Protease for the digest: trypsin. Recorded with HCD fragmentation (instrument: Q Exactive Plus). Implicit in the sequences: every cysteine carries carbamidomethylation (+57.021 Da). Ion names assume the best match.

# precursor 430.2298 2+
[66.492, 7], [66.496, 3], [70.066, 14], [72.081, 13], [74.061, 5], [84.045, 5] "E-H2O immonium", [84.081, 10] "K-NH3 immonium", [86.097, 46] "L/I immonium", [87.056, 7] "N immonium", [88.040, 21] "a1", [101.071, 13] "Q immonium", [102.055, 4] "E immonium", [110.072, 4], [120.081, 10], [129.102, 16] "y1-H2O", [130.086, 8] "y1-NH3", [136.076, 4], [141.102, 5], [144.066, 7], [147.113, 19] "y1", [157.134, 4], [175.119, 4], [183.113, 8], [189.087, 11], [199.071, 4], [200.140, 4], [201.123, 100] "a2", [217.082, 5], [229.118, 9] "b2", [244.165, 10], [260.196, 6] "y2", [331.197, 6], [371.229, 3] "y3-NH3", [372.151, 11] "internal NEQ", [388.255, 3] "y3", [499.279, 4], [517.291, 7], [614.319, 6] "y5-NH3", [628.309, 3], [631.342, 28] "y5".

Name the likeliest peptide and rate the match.
#1 DLNEQIK (99%)

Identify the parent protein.
Coiled-coil protein (GL50803_0015591, A0A644F565, Giardia intestinalis), residues 1558 to 1564.